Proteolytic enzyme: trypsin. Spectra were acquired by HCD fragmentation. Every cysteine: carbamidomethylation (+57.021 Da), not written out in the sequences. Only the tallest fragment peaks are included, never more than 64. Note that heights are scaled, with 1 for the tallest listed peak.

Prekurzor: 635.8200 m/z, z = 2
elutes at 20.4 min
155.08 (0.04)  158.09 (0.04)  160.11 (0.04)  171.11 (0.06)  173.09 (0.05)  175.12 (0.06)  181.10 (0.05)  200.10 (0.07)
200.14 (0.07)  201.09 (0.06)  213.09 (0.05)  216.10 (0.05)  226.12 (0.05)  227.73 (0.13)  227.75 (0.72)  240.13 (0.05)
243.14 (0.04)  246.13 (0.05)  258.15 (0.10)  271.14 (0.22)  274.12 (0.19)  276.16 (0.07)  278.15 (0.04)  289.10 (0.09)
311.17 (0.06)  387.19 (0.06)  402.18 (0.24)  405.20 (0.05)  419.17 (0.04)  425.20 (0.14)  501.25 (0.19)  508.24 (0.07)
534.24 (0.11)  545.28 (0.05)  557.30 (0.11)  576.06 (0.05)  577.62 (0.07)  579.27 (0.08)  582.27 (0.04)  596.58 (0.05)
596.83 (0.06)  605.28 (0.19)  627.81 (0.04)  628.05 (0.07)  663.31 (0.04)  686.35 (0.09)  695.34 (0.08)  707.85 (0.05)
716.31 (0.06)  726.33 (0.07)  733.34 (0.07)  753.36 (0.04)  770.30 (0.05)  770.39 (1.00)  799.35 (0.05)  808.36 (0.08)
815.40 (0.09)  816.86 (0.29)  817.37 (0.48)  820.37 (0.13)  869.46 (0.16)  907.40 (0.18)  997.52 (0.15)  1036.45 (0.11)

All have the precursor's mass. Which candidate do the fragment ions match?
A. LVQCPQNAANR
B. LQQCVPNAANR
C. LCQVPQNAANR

It is C, LCQVPQNAANR. b and y ions that find a matching peak: 5 for A, 3 for B and 9 for C.

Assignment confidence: 99%
Labelled peaks: 158.09 is y1-NH3, 175.12 is y1, 246.13 is a2, 274.12 is b2, 402.18 is b3, 501.25 is b4, 545.28 is y5, 579.27 is y10++, 753.36 is y7-NH3, 770.39 is y7, 869.46 is y8, 997.52 is y9